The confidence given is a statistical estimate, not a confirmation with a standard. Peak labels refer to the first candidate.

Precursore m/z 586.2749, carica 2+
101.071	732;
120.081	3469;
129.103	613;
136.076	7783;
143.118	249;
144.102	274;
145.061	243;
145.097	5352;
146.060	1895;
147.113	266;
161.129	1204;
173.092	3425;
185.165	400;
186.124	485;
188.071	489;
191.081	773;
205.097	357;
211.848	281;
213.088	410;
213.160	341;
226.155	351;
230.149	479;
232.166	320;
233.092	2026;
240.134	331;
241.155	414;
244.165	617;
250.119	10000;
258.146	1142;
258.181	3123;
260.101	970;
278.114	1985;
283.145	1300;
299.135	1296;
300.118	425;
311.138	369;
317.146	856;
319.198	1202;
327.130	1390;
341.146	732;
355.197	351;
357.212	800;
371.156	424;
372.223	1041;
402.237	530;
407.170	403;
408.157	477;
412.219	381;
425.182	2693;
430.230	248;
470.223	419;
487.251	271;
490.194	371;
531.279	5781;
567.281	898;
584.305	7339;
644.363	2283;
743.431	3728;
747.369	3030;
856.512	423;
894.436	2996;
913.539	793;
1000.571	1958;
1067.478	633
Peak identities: no assignments
Best hit: not identified

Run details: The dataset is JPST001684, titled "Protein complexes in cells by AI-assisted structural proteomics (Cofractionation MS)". The sample under study is from Bacillus subtilis subsp. subtilis str. 168. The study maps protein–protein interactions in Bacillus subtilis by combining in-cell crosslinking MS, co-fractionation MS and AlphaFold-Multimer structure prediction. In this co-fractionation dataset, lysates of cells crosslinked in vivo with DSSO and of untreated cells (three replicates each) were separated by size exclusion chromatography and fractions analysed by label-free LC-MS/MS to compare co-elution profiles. Experimental condition: strain: 168. Enzymatic digestion was performed using trypsin. Data were collected on Q Exactive.